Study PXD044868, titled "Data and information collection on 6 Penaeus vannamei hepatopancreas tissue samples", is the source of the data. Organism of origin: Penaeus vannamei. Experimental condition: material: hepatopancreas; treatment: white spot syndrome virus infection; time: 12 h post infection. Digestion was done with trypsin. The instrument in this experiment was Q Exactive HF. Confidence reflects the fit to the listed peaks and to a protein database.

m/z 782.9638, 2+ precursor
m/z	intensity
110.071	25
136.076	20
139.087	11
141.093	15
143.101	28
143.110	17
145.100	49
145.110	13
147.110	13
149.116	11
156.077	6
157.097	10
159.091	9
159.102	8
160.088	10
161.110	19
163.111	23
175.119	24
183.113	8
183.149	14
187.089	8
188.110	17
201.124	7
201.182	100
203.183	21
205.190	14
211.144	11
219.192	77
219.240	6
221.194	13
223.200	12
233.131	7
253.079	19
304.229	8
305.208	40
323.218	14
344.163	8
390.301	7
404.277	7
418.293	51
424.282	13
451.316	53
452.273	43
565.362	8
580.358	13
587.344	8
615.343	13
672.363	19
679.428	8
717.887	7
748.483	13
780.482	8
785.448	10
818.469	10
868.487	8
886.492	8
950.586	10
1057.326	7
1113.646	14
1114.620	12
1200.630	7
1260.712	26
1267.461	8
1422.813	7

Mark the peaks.
451.316  y1
452.273  b1
136.076  immonium Y
672.363  b3
1113.646  y7
615.343  b2
424.282  a1
580.358  y2
1114.620  b7
785.448  b4
950.586  y6
587.344  a2
868.487  b5-H2O
886.492  b5
679.428  y3
780.482  y4

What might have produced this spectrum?
(+304.21)-FYGLTVEK(+304.21)
Conf.: almost certain, 99%

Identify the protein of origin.
Peptidase M28 domain-containing protein (C7M84_012066, A0A423SZU1), residues 62 to 69.